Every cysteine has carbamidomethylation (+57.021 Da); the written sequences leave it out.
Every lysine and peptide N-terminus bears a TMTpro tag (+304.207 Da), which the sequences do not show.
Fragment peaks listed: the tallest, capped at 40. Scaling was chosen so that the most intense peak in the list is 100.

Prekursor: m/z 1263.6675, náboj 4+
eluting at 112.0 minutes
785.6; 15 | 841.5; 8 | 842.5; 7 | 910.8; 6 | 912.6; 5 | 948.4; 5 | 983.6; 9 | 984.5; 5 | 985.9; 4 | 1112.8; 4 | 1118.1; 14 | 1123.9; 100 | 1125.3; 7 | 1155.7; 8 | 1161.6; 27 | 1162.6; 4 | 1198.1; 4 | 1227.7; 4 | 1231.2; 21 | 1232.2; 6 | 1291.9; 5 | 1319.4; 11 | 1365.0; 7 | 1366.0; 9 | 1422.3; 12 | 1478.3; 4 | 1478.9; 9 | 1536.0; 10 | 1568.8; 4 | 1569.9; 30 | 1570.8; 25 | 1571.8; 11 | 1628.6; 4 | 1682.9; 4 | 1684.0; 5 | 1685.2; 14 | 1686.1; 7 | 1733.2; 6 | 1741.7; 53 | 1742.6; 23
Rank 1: SYPGSQLDILIDQGKDDQFLLDGQLLPDN(+0.98)FIAACTEK (doubtful) / SYPGSQLDILIDQGKDDQ(+0.98)FLLDGQLLPDNFIAACTEK (doubtful) / SYPGSQLDILIDQGKDDQFLLDGQLLPDNFIAACTEK picked at isotope +1 (doubtful) / SYPGSQLDILIDQ(+0.98)GKDDQFLLDGQLLPDNFIAACTEK (doubtful)
Observed mass: 5050.641 Da
What each peak is, assuming the first: b26++ 1741.7, b25++ 1685.2, b22++ 1536.0, y6 983.6, y4 841.5, y6 M+1 984.5, y12 1684.0, b18++ 1291.9, y5 912.6, b15++ 1112.8, b21++ 1478.3, b24++ 1628.6, b17++ 1227.7

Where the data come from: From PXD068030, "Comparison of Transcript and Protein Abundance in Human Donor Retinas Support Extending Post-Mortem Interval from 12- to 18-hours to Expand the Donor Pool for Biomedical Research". Sample organism: Homo sapiens. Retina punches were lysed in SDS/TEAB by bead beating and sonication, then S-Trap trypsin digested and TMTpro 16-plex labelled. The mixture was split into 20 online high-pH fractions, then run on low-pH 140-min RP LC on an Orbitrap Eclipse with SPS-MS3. Sample details: material: retina (macular punch inferior to fovea); mixed in multiplex: post-mortem interval 12 h and 18 h, 7 donors; fraction: high pH fraction 29% acetonitrile. Digested with trypsin. How were the spectra acquired? On Orbitrap Eclipse, using CID. Fragment m/z values are accurate only to about 0.5.